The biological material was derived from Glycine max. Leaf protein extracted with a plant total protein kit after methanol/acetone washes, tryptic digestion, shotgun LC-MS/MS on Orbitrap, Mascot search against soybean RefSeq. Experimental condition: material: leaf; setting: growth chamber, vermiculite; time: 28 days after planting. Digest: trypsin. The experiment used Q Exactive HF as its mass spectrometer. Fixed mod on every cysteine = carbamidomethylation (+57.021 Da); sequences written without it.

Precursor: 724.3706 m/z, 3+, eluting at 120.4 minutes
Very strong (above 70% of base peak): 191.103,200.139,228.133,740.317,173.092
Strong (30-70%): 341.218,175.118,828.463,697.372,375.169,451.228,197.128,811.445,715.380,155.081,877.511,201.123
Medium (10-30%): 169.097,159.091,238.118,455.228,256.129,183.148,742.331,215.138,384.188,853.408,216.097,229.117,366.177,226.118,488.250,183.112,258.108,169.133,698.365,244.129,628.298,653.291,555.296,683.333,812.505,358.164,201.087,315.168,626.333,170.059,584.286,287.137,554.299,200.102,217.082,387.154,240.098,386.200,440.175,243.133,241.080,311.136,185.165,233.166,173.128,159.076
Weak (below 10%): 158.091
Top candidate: NLICTLLPASQAVEEQAAATA, probability 90%
Elemental formula: C92H155N25O33S
Calculated mass: 2170.0940 Da
Precursor error: -1.8 ppm
Backbone bonds with an ion: 5 of 20
Neutral mass: 2170.090 Da
What each peak is: 173.09 is y2-H2O, 191.10 is y2, 200.14 is a2, 228.13 is b2, 238.12 is int PAS-H2O, 244.13 is y3-H2O, 256.13 is int PAS, 287.14 is int ASQ, 315.17 is y4-H2O, 341.22 is b3, 358.16 is int VEE, 375.17 is int ICT, 384.19 is int PASQ, 386.20 is y5-H2O, 387.15 is int EEQ, 455.23 is int PASQA, 488.25 is int LICT, 584.29 is b5-H2O, 697.37 is b6-H2O, 715.38 is b6, 811.45 is b7-NH3, 828.46 is b7